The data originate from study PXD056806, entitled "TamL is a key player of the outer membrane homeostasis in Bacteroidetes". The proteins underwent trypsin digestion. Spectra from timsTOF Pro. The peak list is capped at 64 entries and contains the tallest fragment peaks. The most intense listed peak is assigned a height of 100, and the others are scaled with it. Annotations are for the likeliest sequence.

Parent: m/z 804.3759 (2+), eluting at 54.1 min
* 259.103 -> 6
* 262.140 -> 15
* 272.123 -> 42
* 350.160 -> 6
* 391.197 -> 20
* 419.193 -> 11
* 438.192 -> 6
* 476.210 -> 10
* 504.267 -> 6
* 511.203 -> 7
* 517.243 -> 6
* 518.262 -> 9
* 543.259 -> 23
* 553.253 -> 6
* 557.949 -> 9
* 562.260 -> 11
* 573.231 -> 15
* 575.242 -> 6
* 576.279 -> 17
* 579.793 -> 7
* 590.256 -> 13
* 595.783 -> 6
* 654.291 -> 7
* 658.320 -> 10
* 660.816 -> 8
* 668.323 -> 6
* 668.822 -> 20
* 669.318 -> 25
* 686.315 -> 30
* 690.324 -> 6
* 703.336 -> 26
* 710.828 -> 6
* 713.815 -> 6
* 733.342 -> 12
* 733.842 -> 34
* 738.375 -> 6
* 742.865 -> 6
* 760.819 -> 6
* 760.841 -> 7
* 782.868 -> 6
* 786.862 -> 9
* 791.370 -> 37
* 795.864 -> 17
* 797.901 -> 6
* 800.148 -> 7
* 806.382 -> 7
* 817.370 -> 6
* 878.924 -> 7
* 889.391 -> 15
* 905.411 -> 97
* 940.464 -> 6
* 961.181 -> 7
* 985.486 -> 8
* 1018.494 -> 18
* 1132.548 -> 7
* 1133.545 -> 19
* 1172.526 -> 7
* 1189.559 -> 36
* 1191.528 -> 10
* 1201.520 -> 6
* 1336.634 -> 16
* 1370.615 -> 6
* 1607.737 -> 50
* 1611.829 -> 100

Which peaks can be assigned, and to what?
  262.140 y_2+ +DK
  576.279 y_4+ +WQ
  690.324 y_5+ +N
  791.370 y_6+ +T
  905.411 y_7+ +N
  1018.494 y_8+ +I
  1132.548 y_9+ +N
  1189.559 y_10+ +G
  1336.634 y_11+ +F
  668.822 y_11++
  733.342 y_12++ +E
  272.123 b_3+ +AAE
  419.193 b_4+ +F
  476.210 b_5+ +G
  590.256 b_6+ +N
  703.336 b_7+ +I
  817.370 b_8+ +N
  1172.526 y_10-NH3+
  573.231 b_6-NH3+
  686.315 b_7-NH3+
  1201.520 b_11-NH3+
  391.197 a_4+
  562.260 a_6+
  795.864 prec-NH3++
  1607.737 prec+
  669.318 y_11++ M+1

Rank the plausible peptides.
AAEFGNINTNWQDK (99%)

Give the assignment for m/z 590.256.
The signal at m/z 590.256 is annotated b_6+: the first 6 residues (AAEFGN), charge 1+.

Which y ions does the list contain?
y2, y4, y5, y6, y7, y8, y9, y10, y11 and y12.